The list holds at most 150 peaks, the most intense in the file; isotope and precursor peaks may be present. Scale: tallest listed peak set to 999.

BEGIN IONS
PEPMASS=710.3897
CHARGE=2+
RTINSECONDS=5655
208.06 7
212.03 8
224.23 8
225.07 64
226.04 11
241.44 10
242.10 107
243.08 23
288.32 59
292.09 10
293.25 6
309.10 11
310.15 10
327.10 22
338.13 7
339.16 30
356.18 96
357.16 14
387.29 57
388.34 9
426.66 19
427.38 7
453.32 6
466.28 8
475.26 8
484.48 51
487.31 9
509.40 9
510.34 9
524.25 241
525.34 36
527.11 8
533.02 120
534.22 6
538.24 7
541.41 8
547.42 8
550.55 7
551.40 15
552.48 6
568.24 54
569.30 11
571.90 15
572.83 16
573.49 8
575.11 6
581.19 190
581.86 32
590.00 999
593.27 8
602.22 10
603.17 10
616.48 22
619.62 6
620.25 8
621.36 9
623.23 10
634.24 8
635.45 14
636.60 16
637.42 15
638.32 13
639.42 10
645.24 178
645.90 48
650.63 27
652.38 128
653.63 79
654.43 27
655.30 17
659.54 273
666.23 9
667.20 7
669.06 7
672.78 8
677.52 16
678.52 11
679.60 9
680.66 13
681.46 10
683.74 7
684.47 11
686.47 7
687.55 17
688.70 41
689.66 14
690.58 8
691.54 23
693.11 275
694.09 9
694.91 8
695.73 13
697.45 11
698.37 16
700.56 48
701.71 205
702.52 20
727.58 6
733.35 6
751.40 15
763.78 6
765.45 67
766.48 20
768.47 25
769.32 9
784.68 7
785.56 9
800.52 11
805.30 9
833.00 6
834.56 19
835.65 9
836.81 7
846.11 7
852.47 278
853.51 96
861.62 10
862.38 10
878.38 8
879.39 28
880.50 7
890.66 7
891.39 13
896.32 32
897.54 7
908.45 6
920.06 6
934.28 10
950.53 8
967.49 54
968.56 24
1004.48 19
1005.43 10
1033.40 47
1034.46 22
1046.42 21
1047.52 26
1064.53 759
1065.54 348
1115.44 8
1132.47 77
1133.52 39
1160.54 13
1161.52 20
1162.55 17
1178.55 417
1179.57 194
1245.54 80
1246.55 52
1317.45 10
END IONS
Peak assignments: 288.32 y2 +LR; 387.29 y3 +V; 524.25 y4 +H; 652.38 y5 +Q; 765.45 y6 +L; 852.47 y7 +S; 967.49 y8 +D; 484.48 y8^2; 1064.53 y9 +P; 533.02 y9^2; 1178.55 y10 +N; 590.00 y10^2; 242.10 b2 +IQ; 356.18 b3 +N; 568.24 b5 +PD; 768.47 b7 +SL; 896.32 b8 +Q; 1033.40 b9 +H; 1132.47 b10 +V; 1245.54 b11 +L; 1047.52 y9-NH3; 1161.52 y10-NH3; 225.07 b2-NH3; 339.16 b3-NH3; 879.39 b8-NH3; 357.16 b3 isotope; 388.34 y3 isotope; 525.34 y4 isotope; 569.30 b5 isotope; 766.48 y6 isotope; 769.32 b7 isotope; 853.51 y7 isotope; 880.50 b8-NH3 isotope; 968.56 y8 isotope; 1034.46 b9 isotope; 1065.54 y9 isotope; 1133.52 b10 isotope; 1162.55 y10-NH3 isotope; 1179.57 y10 isotope; 1246.55 b11 isotope
What it could be:
- IQNPDSLQHVLR, near certain
Modified residues: none | Precursor mass error: +1.3 ppm | Explained intensity: 66% | Precursor neutral mass: 1418.765 Da

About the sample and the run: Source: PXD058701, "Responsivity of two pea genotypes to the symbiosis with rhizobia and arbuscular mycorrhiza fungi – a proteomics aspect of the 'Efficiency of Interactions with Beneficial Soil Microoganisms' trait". The material is from Lathyrus oleraceus. Conditions of this sample: strain: k-3358 (low responsive); material: root; treatment: Rhizobium leguminosarum bv. viciae RCAM 1026 + arbuscular mycorrhizal fungi; time: 4 weeks growth; medium: non-sterile soil. Cleavage enzyme: trypsin. MS2 spectra: CID, acquired on LTQ Orbitrap. Fragment m/z values are accurate only to about 0.5.